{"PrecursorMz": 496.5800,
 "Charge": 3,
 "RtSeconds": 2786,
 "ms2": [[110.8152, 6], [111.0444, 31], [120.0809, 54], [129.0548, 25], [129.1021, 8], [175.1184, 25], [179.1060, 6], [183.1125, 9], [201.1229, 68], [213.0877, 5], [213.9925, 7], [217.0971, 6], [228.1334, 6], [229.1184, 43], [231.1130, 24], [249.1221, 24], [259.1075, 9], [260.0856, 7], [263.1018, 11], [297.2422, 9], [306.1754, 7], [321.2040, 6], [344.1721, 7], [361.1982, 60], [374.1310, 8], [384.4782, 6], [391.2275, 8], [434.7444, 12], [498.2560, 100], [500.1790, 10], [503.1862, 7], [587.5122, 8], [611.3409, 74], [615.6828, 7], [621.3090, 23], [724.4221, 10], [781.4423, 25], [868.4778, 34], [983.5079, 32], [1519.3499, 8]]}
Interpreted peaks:
y1 +R 175.1184
y2 +W 361.1982
y3 +H 498.2560
y4 +L 611.3409
y4²⁺ 306.1754
y5 +L 724.4221
y6 +G 781.4423
y6²⁺ 391.2275
y7 +S 868.4778
y7²⁺ 434.7444
y8 +D 983.5079
b2 +VQ(deam) 229.1184
y2-NH3 344.1721
y10-H2O²⁺ 621.3090
a2 201.1229
int DSG 260.0856
int FD 263.1018
imm(F) 120.0809
Likeliest peptide: VQ(deam)EFDSGLLHWR
Estimated confidence: 0.99
Theoretical neutral mass: 1486.7205 Da
Error: -1.5 ppm
Protein match: AT-rich interactive domain-containing protein 1A (ARID1A, O14497)
Location: 1834-1845
Protein's organism: Homo sapiens
Neutral mass: 1486.718 Da

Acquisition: Biological source: Homo sapiens. The protease here was trypsin. These are HCD spectra.